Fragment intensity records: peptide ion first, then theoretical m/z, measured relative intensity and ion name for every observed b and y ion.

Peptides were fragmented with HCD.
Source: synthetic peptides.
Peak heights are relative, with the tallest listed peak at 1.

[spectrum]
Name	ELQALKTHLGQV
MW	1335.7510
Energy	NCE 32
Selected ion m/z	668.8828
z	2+
#m/z (Th)	Abund	assignment
243.1339	0.39	b2
246.1448	0.20	y2
303.1663	0.21	y3
371.1925	0.60	b3
416.2504	0.21	y4
442.2296	0.47	b4
461.2613	0.17	b8²⁺
483.7902	0.07	y9²⁺
517.8033	0.08	b9²⁺
546.3140	0.18	b10²⁺
547.8195	0.35	y10²⁺
553.3093	0.40	y5
555.3137	0.23	b5
604.3615	0.20	y11²⁺
610.3433	0.35	b11²⁺
654.3569	0.42	y6
782.4519	0.76	y7
784.4564	0.10	b7
895.5359	0.65	y8
921.5153	0.19	b8
966.5731	1.00	y9
1034.5994	0.11	b9
1091.6207	0.13	b10
1094.6317	0.29	y10

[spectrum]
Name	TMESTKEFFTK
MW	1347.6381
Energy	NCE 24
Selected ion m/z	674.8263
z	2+
#m/z (Th)	Abund	assignment
147.1128	0.25	y1
233.0954	0.41	b2
248.1605	0.19	y2
362.1380	0.22	b3
494.2609	0.11	y8²⁺
542.2973	0.15	y4
558.7822	0.67	y9²⁺
624.3025	0.29	y10²⁺
671.3399	0.13	y5
678.3127	0.12	b6
799.4349	0.17	y6
807.3553	0.13	b7
900.4825	0.15	y7
954.4237	0.09	b8
987.5146	0.54	y8
1101.4921	0.23	b9
1116.5571	1.00	y9
1202.5398	0.28	b10

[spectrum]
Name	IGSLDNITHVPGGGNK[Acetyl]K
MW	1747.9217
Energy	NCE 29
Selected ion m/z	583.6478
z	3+
#m/z (Th)	Abund	assignment
147.1128	0.06	y1
171.1128	0.17	b2
258.1448	0.11	b3
317.2183	0.02	y2
350.1928	0.31	y7²⁺
399.7271	0.01	y8²⁺
468.2565	0.02	y9²⁺
476.2484	0.08	b9²⁺
486.2558	0.01	b5
488.2827	0.01	y4
518.7803	0.04	y10²⁺
525.7825	0.01	b10²⁺
545.3042	0.02	y5
575.3224	0.04	y11²⁺
600.2988	0.01	b6
602.3256	0.11	y6
632.3439	0.12	y12²⁺
689.8573	0.30	y13²⁺
699.3784	1.00	y7
746.3994	0.11	y14²⁺
789.9153	0.30	y15²⁺
798.4468	0.11	y8
818.4261	0.90	y16²⁺
935.5057	0.06	y9
951.4894	0.07	b9
1036.5535	0.08	y10
1050.5579	0.06	b10